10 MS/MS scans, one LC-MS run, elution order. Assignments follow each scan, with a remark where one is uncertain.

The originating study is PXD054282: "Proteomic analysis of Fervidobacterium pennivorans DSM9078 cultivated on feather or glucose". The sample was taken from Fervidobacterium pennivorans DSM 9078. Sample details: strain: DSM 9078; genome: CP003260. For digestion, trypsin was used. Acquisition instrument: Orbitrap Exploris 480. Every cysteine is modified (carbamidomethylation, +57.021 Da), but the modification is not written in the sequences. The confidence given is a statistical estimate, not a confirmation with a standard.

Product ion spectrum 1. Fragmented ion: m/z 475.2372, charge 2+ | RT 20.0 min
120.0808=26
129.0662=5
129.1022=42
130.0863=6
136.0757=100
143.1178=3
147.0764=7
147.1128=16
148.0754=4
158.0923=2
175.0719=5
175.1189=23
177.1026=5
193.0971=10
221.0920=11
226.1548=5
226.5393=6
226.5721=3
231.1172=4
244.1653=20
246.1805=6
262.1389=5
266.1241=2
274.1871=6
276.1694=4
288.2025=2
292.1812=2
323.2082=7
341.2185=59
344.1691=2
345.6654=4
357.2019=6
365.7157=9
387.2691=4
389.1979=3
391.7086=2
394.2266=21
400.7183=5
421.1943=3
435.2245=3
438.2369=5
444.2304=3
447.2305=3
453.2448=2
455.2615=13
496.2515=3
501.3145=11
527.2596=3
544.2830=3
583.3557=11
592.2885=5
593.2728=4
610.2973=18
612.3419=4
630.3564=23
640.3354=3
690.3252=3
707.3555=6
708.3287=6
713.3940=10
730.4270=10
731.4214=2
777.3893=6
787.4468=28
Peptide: AGIGMVHQH, outside chance; alternatively AAVFDDSPK, outside chance
Observed mass: 948.460 Da
Assigned peaks, assuming the first:
* 129.0662 = b(2)+
* 266.1241 = y(2)-H2O+
* 421.1943 = y(3)+
* 708.3287 = y(6)+

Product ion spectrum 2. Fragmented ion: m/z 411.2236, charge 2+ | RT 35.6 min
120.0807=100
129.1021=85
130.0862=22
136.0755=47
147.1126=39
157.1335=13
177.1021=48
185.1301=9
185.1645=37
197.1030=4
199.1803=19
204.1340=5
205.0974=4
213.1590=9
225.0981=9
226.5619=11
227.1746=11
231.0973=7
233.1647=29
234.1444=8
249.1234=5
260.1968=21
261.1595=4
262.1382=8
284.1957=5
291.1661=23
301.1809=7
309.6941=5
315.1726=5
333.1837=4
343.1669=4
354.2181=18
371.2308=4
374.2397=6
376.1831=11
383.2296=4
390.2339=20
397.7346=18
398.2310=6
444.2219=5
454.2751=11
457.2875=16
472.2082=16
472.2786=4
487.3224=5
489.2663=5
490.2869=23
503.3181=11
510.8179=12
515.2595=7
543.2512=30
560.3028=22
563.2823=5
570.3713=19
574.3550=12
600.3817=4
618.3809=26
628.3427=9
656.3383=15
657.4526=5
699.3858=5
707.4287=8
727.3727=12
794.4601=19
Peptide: FEVIEGK, outside chance
Observed mass: 820.433 Da
Assigned peaks:
* 120.0807 = F immonium
* 129.1021 = y(1)-H2O+
* 130.0862 = y(1)-NH3+
* 147.1126 = y(1)+
* 204.1340 = y(2)+
* 249.1234 = a(2)+
* 376.1831 = b(3)+
* 489.2663 = b(4)+

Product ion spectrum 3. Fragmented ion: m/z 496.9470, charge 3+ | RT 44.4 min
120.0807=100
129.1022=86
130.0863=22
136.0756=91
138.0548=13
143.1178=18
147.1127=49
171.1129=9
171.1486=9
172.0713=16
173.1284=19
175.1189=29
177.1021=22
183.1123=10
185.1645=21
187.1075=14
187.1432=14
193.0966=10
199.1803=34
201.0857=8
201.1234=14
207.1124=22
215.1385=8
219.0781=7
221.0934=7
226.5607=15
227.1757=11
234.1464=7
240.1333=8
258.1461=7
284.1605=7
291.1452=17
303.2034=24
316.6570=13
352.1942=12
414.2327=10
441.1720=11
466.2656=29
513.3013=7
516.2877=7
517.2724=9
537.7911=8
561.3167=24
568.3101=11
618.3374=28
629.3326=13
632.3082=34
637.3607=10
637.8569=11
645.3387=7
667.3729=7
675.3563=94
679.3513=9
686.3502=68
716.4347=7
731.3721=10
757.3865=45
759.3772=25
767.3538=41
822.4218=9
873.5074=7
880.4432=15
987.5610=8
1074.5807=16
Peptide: ISTLSGDVEALKQK, probable
Calculated monoisotopic mass: 1487.8195 Da
Mass error: -0.2 ppm
Source protein: S-layer protein (Ferpe_1133, H9UCJ1)
Observed mass: 1487.819 Da
Peptide ends: one end was not made by the enzyme
Order not shown by the fragments: I1-S2, T3-L4, G6-V8, E9-Q13
Assigned peaks:
* 129.1022 = y(1)-H2O+
* 130.0863 = y(1)-NH3+
* 147.1127 = y(1)+
* 173.1284 = a(2)+
* 183.1123 = b(2)-H2O+
* 201.1234 = b(2)+
* 258.1461 = y(2)-NH3+
* 284.1605 = b(3)-H2O+
* 537.7911 = y(10)++
* 716.4347 = y(6)+
* 987.5610 = y(9)+
* 1074.5807 = y(10)+

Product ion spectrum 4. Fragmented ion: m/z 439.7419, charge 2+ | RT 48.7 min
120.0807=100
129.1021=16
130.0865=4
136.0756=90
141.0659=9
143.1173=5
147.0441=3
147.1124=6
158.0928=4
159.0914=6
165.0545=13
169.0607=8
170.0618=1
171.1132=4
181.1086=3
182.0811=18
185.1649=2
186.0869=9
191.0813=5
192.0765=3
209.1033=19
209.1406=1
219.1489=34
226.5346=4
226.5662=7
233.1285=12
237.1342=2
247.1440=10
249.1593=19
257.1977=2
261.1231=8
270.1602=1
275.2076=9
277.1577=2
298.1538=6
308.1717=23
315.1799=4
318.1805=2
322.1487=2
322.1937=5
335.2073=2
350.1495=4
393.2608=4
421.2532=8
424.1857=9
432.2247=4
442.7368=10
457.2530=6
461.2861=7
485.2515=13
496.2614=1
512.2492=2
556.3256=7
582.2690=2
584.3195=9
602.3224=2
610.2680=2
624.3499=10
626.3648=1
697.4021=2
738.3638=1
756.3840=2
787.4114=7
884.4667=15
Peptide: no peptide assigned
Observed mass: 877.469 Da

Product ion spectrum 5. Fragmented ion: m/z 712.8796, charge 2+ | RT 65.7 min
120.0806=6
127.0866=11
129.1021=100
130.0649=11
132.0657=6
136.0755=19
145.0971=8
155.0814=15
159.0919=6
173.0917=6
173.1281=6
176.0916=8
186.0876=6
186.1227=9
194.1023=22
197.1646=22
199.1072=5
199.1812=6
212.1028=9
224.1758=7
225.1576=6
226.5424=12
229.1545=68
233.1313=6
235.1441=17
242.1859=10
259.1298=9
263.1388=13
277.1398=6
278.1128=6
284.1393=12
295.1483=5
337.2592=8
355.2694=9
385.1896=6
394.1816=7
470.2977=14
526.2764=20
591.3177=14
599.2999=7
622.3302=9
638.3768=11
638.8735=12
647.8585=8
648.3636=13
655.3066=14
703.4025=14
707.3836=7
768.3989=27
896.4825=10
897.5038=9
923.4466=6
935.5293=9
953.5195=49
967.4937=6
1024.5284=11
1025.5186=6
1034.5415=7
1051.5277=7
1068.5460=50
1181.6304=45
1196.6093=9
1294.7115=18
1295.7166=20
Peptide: ATGPYSLIHQQPL, favoured
Observed mass: 1423.745 Da
Assigned peaks:
* 136.0755 = Y immonium
* 145.0971 = a(2)+
* 155.0814 = b(2)-H2O+
* 173.0917 = b(2)+
* 212.1028 = b(3)-H2O+
* 229.1545 = y(2)+
* 394.1816 = int HQQ
* 622.3302 = y(5)+
* 935.5293 = y(8)+
* 1051.5277 = b(10)-NH3+
* 1068.5460 = b(10)+
* 1196.6093 = b(11)+

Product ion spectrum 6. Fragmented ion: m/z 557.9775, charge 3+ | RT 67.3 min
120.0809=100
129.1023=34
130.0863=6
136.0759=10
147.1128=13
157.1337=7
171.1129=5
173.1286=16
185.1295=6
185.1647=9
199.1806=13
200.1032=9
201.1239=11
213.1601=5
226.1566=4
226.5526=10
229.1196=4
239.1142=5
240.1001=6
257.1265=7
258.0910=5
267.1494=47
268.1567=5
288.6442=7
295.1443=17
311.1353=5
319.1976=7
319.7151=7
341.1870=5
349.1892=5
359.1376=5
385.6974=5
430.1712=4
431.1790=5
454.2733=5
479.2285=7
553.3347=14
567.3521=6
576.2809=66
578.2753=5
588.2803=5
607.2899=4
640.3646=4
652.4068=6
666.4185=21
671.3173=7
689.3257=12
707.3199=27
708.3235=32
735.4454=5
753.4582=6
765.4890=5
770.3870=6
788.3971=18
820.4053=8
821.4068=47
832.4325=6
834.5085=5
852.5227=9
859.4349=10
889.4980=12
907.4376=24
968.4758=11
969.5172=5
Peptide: PKDIVLVSIMPCTAK, secure
Calculated monoisotopic mass: 1670.9099 Da
Mass error: +0.4 ppm
Source protein: Hydrogenase, Fe-only (Ferpe_0862, H9UBT3)
Observed mass: 1670.911 Da
Peptide ends: one end was not made by the enzyme
Order not shown by the fragments: P1-K2, D3-V5, T13-A14
Assigned peaks:
* 129.1023 = y(1)-H2O+
* 130.0863 = y(1)-NH3+
* 147.1128 = y(1)+
* 201.1239 = y(2)-NH3+
* 226.1566 = b(2)+
* 288.6442 = y(5)++
* 319.1976 = y(3)+
* 359.1376 = int PCT
* 479.2285 = y(4)+
* 553.3347 = b(5)+
* 576.2809 = y(5)+
* 666.4185 = b(6)+
* 707.3199 = y(6)+
* 765.4890 = b(7)+
* 820.4053 = y(7)+
* 834.5085 = b(8)-H2O+
* 852.5227 = b(8)+
* 907.4376 = y(8)+

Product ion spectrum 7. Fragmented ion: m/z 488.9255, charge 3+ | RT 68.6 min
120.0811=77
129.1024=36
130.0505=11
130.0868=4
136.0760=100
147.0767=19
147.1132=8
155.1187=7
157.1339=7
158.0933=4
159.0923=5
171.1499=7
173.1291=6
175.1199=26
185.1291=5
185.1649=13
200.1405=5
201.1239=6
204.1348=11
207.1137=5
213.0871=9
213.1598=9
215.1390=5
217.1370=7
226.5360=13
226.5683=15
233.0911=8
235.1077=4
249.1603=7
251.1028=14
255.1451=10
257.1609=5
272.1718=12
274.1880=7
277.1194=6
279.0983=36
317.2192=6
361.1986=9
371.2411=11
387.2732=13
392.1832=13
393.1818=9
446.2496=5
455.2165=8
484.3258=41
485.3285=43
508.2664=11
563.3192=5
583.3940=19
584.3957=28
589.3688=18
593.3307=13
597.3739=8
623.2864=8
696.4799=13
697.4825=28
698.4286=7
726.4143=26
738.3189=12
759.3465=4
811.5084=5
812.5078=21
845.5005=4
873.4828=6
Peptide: SKEDVEAIFELGK, favoured
Observed mass: 1463.755 Da
Assigned peaks:
* 120.0811 = F immonium
* 129.1024 = y(1)-H2O+
* 130.0868 = y(1)-NH3+
* 147.1132 = y(1)+
* 204.1348 = y(2)+
* 317.2192 = y(3)+
* 593.3307 = y(5)+
* 759.3465 = b(7)+

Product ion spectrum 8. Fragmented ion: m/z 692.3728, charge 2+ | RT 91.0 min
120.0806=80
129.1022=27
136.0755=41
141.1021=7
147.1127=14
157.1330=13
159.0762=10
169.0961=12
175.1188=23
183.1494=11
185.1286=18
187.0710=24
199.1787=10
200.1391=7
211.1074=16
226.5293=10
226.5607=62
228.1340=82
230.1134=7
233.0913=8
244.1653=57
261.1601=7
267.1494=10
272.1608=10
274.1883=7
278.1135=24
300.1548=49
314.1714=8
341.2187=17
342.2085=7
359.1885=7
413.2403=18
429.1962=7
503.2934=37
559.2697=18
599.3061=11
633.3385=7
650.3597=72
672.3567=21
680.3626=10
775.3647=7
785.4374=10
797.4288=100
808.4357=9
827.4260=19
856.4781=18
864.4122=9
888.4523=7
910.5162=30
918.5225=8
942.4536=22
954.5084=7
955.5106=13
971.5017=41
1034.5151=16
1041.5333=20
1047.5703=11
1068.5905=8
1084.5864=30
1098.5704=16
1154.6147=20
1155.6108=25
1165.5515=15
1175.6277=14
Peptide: DAILDAIIAEDPK, secure
Calculated monoisotopic mass: 1382.7293 Da
Mass error: +1.3 ppm
Source protein: S-adenosylmethionine synthase (metK, H9UAG0)
Observed mass: 1382.731 Da
Peptide ends: one end was not made by the enzyme
Order not shown by the fragments: D1-A2, A9-E10
Assigned peaks:
* 129.1022 = y(1)-H2O+
* 147.1127 = y(1)+
* 159.0762 = a(2)+
* 187.0710 = b(2)+
* 244.1653 = y(2)+
* 272.1608 = a(3)+
* 300.1548 = b(3)+
* 314.1714 = int IAE
* 359.1885 = y(3)+
* 413.2403 = b(4)+
* 429.1962 = int IAED
* 559.2697 = y(5)+
* 599.3061 = b(6)+
* 672.3567 = y(6)+
* 785.4374 = y(7)+
* 856.4781 = y(8)+
* 971.5017 = y(9)+
* 1084.5864 = y(10)+

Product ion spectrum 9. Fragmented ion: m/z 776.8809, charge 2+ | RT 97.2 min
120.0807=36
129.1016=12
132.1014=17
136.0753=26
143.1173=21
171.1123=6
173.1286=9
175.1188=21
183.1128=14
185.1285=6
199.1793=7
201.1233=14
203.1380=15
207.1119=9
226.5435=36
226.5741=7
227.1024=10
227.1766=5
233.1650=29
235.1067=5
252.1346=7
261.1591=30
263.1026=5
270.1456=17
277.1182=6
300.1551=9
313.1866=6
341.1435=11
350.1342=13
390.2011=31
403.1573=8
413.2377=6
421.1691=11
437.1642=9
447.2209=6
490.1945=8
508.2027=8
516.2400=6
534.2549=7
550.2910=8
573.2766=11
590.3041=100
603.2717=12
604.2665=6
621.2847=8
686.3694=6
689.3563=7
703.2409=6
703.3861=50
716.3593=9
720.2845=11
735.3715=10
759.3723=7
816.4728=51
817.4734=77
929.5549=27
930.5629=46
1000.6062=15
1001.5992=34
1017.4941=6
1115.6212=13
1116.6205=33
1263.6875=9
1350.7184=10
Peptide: LFELPENSYEQAL, uncertain
Observed mass: 1551.747 Da
Assigned peaks:
* 120.0807 = F immonium
* 132.1014 = y(1)+
* 136.0753 = Y immonium
* 185.1285 = y(2)-H2O+
* 203.1380 = y(2)+
* 233.1650 = a(2)+
* 261.1591 = b(2)+
* 313.1866 = y(3)-H2O+
* 390.2011 = b(3)+

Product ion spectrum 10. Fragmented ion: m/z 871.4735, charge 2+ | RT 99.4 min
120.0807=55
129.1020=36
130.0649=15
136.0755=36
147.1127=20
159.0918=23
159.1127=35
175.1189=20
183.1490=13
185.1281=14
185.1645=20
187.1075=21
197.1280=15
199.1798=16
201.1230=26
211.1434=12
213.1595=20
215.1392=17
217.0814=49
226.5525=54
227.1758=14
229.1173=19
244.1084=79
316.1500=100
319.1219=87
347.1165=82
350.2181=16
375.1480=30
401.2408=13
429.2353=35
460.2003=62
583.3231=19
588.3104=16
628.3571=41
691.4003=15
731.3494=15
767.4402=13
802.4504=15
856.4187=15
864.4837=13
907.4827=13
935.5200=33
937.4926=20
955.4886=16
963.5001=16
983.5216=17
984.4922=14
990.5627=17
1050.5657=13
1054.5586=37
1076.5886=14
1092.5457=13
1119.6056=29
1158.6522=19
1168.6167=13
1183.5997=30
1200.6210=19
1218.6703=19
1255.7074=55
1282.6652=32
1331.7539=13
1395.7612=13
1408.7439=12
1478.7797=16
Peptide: TDVILFIDELHTVVGA, favoured
Observed mass: 1740.932 Da
Assigned peaks:
* 120.0807 = F immonium
* 217.0814 = b(2)+
* 316.1500 = b(3)+
* 401.2408 = a(4)+
* 429.2353 = b(4)+
* 583.3231 = y(6)+
* 1200.6210 = y(11)+
* 1478.7797 = b(13)-H2O+